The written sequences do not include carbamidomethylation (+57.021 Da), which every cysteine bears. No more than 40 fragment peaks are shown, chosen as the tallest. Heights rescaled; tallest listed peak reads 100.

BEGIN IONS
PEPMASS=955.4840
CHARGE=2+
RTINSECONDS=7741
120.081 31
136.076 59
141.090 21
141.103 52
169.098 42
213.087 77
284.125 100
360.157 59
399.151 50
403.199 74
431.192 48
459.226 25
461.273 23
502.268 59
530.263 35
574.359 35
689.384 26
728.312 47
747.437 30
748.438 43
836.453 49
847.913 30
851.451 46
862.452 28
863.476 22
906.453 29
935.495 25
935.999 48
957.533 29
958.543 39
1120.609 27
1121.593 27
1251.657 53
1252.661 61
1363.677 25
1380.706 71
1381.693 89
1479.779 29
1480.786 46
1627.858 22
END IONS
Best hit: APDFVESNTIFN(deam)LNTVK
Confidence: confident, 99%
Lower-ranked matches: none in contention
Precursor error: +3.4 ppm; Source protein: Cytochrome c oxidase subunit 1 (COX1, P00401); Measured neutral mass: 1908.953 Da
Assigned peaks: 284.125 b3, 403.199 a4, 1380.706 y12, 1252.661 y11+i, 360.157 int PDF, 502.268 a5, 1251.657 y11, 141.103 a2, 836.453 y7, 431.192 b4, 1480.786 y13+i, 169.098 b2, 530.263 b5, 574.359 y5, 120.081 imm F, 1479.779 y13, 689.384 y6, 459.226 int PDFV, 1363.677 y12-NH3, 461.273 y4

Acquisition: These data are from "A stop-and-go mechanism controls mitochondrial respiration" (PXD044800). Source organism: Saccharomyces cerevisiae. Experimental condition: material: mitochondria. Peptides were generated by digestion with trypsin. The mass spectrometer used for acquisition was Orbitrap Exploris 480.